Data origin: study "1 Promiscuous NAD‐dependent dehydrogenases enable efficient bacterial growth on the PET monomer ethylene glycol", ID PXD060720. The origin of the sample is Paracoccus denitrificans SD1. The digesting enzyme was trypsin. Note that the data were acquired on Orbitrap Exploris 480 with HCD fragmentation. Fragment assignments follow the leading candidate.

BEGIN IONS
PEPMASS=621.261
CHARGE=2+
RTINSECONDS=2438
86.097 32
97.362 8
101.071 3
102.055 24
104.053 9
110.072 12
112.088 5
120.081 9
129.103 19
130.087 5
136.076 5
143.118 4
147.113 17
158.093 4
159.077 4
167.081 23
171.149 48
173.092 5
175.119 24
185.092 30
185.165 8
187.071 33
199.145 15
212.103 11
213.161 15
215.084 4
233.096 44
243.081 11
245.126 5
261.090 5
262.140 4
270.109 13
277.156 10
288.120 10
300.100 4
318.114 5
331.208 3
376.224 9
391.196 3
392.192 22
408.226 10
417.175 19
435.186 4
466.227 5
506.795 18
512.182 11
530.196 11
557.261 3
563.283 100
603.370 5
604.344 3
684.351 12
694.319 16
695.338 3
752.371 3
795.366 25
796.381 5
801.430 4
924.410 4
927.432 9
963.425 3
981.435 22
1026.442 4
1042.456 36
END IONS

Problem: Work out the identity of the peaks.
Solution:
- a1, 102.055
- immonium M, 104.053
- immonium F, 120.081
- y1-H2O, 129.103
- y1-NH3, 130.087
- y1, 147.113
- a2, 233.096
- b2-H2O, 243.081
- b2, 261.090
- y2, 262.140
- internal GET-H2O, 270.109
- internal GET, 288.120
- b3-H2O, 300.100
- b3, 318.114
- y3-H2O, 391.196
- internal PGFD, 417.175
- y4, 466.227
- b5-H2O, 530.196
- y5, 563.283
- y6, 694.319
- y7, 795.366
- y8, 924.410
- y9-H2O, 963.425
- y9, 981.435

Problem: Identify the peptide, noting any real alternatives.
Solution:
- EMGETMPGFDK (secure)

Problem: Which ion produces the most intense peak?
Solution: The peak at m/z 563.283 belongs to y5, i.e. the last 5 residues (PGFDK), charge 1+.

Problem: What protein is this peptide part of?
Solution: Acetyl-CoA acetyltransferase (Pden_2870, A1B610), residues 226 to 236.

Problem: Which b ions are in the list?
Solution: b2 and b3.

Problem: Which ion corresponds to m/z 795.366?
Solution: m/z 795.366 is labelled y7, which refers to the last 7 residues (TMPGFDK), charge 1+.